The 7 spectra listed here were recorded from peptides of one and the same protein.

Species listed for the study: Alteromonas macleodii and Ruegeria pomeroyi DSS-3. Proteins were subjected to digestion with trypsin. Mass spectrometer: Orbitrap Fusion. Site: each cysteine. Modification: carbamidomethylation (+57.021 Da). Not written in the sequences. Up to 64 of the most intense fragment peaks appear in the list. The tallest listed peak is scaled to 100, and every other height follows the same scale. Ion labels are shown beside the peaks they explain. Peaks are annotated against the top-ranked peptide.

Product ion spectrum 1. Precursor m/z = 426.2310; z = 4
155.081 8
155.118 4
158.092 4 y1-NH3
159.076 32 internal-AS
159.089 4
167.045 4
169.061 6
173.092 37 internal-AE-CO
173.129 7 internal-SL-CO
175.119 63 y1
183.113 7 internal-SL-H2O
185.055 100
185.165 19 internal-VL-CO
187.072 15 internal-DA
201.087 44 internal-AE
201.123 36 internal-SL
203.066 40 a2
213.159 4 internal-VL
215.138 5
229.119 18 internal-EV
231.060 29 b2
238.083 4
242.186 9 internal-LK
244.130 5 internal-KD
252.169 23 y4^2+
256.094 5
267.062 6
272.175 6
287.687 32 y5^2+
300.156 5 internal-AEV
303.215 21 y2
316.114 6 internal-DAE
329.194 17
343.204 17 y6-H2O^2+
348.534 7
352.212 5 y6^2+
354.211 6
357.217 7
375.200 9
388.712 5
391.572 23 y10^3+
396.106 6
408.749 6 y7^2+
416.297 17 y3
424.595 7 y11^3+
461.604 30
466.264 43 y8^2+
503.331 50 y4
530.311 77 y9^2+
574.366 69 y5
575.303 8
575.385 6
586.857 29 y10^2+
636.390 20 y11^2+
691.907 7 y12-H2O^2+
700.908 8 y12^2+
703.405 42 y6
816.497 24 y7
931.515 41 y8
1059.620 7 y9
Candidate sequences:
1) DDAEVLKDLEASLKR, 99%

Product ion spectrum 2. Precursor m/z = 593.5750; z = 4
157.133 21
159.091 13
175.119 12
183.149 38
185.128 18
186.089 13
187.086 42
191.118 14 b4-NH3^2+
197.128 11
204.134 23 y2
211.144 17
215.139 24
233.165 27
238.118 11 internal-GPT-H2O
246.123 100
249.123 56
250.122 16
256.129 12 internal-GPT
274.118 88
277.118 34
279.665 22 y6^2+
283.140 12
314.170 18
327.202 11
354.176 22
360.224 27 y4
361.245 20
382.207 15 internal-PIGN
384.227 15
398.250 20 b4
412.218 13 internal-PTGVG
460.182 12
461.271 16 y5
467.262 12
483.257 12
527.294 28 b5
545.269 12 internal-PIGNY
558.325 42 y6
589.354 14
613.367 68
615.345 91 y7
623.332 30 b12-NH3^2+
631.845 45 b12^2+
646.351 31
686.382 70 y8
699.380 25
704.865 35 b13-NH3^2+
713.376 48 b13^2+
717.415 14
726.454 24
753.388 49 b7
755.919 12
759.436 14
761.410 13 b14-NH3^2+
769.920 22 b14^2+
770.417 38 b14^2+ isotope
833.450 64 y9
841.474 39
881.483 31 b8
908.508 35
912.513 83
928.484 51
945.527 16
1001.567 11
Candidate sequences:
1) AGLREPEKPIGNYLFAGPTGVGK, 99%
Probable second peptide in the scan: SWADLPANAIK [z=2] - b2 274.118, b4 460.182, y6 613.367, y7 726.454, y8 841.474, y9 912.513

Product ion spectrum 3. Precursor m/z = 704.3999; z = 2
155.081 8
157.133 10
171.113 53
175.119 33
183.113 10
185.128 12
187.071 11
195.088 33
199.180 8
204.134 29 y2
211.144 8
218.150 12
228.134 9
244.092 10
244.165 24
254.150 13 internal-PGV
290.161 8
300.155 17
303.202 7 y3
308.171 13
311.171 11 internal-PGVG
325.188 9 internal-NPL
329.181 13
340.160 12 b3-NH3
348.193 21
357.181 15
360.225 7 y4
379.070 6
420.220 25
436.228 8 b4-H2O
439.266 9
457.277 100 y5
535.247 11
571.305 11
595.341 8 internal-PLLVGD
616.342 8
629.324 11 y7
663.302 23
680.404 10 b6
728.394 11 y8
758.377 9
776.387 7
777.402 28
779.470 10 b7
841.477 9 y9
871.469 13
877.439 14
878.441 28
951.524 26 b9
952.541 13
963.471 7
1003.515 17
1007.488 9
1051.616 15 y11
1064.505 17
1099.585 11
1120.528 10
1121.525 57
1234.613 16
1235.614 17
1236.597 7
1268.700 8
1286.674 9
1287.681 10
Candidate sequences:
1) KNNPLLVGDPGVGK, 99%

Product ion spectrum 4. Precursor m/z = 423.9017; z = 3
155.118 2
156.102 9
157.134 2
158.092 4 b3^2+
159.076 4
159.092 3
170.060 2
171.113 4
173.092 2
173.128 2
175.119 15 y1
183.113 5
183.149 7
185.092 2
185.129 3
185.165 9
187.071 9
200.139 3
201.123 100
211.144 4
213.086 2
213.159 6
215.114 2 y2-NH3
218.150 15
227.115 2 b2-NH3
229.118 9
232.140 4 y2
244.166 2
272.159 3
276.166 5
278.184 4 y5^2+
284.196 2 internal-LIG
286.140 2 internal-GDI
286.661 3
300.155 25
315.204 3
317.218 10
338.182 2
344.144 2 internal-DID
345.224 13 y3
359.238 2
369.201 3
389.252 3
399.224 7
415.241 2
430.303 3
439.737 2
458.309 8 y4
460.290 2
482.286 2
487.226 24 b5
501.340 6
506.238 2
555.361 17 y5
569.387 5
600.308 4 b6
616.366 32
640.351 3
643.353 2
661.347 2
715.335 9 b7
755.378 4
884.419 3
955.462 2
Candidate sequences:
1) SRAGDIDPLIGR, 99%

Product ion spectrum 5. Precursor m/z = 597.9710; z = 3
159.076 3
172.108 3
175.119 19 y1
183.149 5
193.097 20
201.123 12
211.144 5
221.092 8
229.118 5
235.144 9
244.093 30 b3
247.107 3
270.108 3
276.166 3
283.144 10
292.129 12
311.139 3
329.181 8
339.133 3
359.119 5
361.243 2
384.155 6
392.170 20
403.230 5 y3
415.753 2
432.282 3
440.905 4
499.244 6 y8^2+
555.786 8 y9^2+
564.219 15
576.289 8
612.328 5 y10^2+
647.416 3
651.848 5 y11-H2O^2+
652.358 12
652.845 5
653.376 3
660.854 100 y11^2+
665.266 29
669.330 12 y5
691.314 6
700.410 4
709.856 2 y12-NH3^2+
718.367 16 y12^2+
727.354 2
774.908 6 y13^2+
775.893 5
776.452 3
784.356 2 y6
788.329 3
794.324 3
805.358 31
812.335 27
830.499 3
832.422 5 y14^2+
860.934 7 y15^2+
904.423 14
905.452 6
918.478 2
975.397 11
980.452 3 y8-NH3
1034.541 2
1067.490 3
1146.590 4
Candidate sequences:
1) AGDIDPLIGRDHEVER, 99%

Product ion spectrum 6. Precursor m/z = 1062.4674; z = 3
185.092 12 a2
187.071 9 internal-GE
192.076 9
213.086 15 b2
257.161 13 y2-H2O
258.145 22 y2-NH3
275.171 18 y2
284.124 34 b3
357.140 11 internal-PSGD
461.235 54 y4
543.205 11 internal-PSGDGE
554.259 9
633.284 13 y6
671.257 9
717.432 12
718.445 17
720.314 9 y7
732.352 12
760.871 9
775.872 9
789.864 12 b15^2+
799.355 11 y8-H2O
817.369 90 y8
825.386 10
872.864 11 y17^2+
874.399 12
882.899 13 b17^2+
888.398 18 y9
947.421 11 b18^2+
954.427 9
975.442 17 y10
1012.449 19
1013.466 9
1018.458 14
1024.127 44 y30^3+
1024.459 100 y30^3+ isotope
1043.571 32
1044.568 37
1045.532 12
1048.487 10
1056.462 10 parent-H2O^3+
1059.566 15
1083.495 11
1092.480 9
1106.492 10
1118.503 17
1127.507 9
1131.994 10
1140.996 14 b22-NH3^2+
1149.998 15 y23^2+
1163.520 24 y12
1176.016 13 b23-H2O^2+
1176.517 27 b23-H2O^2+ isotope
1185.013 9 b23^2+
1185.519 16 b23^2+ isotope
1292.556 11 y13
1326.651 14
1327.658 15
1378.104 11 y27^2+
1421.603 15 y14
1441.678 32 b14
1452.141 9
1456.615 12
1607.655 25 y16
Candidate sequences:
1) DPAFGENRPVTGAEHGEEETSSAPSGDGEQK, 99%

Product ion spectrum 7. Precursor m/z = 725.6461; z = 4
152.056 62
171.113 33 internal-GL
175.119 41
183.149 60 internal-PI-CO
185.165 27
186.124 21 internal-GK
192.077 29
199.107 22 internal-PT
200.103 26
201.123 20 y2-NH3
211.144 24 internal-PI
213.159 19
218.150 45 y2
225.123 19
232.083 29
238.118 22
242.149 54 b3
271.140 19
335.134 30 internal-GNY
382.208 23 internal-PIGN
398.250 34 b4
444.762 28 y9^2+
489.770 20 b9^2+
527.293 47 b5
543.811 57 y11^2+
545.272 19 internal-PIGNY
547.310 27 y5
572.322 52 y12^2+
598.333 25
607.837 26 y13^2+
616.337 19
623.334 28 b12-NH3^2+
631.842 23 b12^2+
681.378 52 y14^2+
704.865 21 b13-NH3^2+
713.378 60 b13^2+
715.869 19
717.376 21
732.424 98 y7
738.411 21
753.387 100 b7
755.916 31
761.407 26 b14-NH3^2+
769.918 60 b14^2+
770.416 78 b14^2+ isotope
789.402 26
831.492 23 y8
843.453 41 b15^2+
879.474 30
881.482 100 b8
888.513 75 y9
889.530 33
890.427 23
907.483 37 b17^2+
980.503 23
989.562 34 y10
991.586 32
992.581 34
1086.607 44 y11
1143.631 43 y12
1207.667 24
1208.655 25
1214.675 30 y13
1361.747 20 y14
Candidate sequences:
1) AGLREPEKPIGNYLFAGPTGVGKTEVAK, 99%

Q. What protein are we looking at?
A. ATP-dependent Clp protease, ATP-binding subunit ClpA (clpA, Q5LNN4, Ruegeria pomeroyi).

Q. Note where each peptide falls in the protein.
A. DPAFGENRPVTGAEHGEEETSSAPSGDGEQK (147-177), SRAGDIDPLIGR (192-203), AGDIDPLIGRDHEVER (194-209), KNNPLLVGDPGVGK (219-232), DDAEVLKDLEASLKR (456-470), AGLREPEKPIGNYLFAGPTGVGK (491-513), AGLREPEKPIGNYLFAGPTGVGKTEVAK (491-518).

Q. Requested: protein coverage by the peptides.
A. They cover 14% of the protein, 106 of its 775 residues.